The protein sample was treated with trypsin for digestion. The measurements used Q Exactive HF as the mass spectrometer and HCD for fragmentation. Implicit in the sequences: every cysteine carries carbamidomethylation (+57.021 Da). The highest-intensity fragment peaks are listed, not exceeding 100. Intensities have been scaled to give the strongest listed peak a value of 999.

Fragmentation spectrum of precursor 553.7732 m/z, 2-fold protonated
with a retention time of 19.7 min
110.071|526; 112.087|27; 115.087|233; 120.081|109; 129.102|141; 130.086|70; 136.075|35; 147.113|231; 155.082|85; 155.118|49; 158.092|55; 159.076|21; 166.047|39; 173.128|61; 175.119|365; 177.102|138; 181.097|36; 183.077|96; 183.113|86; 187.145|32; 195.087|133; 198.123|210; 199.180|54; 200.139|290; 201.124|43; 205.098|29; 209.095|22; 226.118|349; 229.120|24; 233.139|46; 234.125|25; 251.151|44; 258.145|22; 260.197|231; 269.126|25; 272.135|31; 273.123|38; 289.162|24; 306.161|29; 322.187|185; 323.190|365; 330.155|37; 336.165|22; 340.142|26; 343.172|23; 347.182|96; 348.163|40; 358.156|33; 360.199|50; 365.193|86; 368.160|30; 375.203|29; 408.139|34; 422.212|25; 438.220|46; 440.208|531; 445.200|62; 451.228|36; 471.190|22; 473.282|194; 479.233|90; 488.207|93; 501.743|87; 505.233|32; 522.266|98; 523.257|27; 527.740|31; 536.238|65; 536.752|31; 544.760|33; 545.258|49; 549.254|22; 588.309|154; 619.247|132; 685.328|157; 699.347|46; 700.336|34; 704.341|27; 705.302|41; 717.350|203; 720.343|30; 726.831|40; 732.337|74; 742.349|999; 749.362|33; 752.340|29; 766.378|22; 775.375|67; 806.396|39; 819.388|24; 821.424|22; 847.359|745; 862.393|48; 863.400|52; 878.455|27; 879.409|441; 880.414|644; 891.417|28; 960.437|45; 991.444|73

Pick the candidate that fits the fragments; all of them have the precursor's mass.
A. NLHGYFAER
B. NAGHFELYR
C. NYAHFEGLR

Pick A, NLHGYFAER. Matched b and y ion counts: 10 for A, 1 for B and 1 for C.

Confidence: 99%
Fragment annotation:
- Imm-H, 110.071
- Imm-R-NH3, 112.087
- Imm-F, 120.081
- Imm-Y, 136.075
- y1-NH3, 158.092
- y1, 175.119
- a2, 200.139
- y5++, 343.172
- b3-H2O, 347.182
- b3-NH3, 348.163
- b3, 365.193
- internal GYF, 368.160
- b4, 422.212
- y7++, 440.208
- y4-NH3, 505.233
- y4, 522.266
- precursor-H2O++, 544.760
- precursor-NH3++, 545.258
- y5, 685.328
- b6, 732.337
- y6, 742.349
- y7, 879.409